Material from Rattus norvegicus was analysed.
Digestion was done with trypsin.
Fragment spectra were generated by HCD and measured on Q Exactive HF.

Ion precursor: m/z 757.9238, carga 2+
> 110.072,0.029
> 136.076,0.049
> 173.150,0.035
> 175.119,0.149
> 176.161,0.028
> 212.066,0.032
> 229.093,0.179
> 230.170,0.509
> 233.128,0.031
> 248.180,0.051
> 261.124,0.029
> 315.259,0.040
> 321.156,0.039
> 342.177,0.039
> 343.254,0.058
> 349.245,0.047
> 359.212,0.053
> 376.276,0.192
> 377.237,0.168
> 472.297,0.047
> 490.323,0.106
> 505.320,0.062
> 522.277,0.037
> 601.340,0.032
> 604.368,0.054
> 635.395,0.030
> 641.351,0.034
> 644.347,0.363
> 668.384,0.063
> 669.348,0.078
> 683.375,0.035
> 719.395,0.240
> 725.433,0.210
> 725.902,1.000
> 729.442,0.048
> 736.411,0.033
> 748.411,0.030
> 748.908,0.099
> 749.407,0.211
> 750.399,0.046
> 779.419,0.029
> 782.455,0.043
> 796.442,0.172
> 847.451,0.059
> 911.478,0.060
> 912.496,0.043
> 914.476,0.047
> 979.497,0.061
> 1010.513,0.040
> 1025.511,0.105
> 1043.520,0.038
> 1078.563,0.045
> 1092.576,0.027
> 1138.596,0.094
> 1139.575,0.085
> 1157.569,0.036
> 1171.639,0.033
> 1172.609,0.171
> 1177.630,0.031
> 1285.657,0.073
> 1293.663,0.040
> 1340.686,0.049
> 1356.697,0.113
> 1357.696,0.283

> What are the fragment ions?
376.276 y1 +K(tmt); 505.320 y2 +E; 668.384 y3 +Y; 796.442 y4 +Q; 911.478 y5 +D; 1025.511 y6 +N; 1138.596 y7 +I; 377.237 b1 +(tmt)-F; 490.323 b2 +I; 604.368 b3 +N; 719.395 b4 +D; 847.451 b5 +Q; 1010.513 b6 +Y; 779.419 y4-NH3; 349.245 a1; 748.908 parent-H2O 2+; 749.407 parent-NH3 2+; 136.076 Y immonium; 230.170 intact tag

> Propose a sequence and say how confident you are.
(tmt)-FINDQYEK(tmt)
Match confidence: highly likely, 90%

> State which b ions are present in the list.
b1, b2, b3, b4, b5 and b6.

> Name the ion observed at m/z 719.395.
The peak at m/z 719.395 is the ion b4, which here means the first 4 residues (FIND), charge 1+.

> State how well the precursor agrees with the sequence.
Compared with the calculated m/z (757.9164), the error amounts to +9.8 ppm.

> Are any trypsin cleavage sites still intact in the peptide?
There are none.